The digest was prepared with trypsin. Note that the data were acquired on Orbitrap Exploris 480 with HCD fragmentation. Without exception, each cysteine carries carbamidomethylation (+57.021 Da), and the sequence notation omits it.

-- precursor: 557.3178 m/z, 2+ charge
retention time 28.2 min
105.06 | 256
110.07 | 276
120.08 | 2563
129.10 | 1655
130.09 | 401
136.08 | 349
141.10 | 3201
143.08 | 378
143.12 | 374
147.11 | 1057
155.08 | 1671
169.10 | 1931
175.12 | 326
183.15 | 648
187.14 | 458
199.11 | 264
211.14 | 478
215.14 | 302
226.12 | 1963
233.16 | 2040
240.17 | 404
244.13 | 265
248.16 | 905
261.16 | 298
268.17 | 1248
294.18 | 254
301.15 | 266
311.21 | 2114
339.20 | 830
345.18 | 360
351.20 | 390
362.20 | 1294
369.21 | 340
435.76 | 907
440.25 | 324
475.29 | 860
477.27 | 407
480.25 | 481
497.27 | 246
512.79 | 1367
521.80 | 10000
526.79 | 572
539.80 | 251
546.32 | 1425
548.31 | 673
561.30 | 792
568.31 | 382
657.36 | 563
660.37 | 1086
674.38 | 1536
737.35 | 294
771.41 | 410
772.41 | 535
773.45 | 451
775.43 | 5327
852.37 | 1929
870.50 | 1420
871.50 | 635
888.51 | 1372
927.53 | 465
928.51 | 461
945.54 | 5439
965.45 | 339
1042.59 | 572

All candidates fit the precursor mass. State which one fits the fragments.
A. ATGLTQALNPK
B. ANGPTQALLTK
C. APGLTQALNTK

Candidate C, APGLTQALNTK. Matched b and y ions stand at 3 for A, 4 for B and 16 for C.

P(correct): 99%
What each peak is:
| m/z | ion |
|---|---|
| 129.10 | y1-H2O |
| 130.09 | y1-NH3 |
| 141.10 | a2 |
| 147.11 | y1 |
| 155.08 | internal-PG |
| 169.10 | b2 |
| 187.14 | internal-LT-CO |
| 215.14 | internal-LT |
| 226.12 | b3 |
| 248.16 | y2 |
| 268.17 | internal-PGL |
| 301.15 | internal-TQA |
| 311.21 | a4 |
| 339.20 | b4 |
| 345.18 | y3-NH3 |
| 362.20 | y3 |
| 369.21 | internal-PGLT |
| 435.76 | y8-H2O²⁺ |
| 440.25 | b5 |
| 475.29 | y4 |
| 497.27 | internal-PGLTQ |
| 512.79 | y10-H2O²⁺ |
| 521.80 | y10²⁺ |
| 546.32 | y5 |
| 548.31 | p-H2O²⁺ |
| 568.31 | b6 |
| 657.36 | y6-NH3 |
| 674.38 | y6 |
| 775.43 | y7 |
| 870.50 | y8-H2O |
| 871.50 | y8-NH3 |
| 888.51 | y8 |
| 927.53 | y9-H2O |
| 928.51 | y9-NH3 |
| 945.54 | y9 |
| 1042.59 | y10 |